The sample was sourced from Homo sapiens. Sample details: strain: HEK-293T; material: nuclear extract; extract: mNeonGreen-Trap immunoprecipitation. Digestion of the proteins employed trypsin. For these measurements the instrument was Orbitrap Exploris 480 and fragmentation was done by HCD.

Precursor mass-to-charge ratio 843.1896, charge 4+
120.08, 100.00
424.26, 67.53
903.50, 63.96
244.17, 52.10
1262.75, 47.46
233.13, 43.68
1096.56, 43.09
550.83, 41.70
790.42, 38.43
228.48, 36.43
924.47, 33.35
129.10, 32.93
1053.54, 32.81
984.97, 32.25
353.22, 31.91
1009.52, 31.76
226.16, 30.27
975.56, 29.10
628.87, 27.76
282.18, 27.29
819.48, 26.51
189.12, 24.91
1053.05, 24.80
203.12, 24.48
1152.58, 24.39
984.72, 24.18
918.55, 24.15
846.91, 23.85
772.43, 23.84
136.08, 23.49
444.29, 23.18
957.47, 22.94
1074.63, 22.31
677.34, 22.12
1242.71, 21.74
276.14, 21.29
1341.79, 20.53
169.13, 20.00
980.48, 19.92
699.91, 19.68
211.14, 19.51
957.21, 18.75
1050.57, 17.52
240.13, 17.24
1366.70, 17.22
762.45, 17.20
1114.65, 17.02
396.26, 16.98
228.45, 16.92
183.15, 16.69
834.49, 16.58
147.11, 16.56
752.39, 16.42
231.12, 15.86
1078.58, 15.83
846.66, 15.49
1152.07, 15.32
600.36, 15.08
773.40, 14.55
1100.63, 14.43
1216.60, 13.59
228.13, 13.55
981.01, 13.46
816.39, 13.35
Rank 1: GPHLANSILFQSSGLTN[-17.0265]GIIEEKDIHEELPK
Certainty: 35%
Next best: none found
Measured neutral mass: 3368.729 Da
Explained peaks: 120.08 [imm. F]; 129.10 [y1-H2O+]; 147.11 [y1+]; 226.16 [y2-H2O+]; 244.17 [y2+]; 677.34 [b7+]; 752.39 [y6+]; 773.40 [b8-NH3+]; 790.42 [b8+]; 903.50 [b9+]; 924.47 [y16++]; 981.01 [y17++]; 1009.52 [y18++]; 1050.57 [b10+]; 1053.05 [y19++]; 1096.56 [y20++]; 1152.07 [y21-NH3++]; 1152.58 [y21-NH3++ M+1]; 1366.70 [y11+]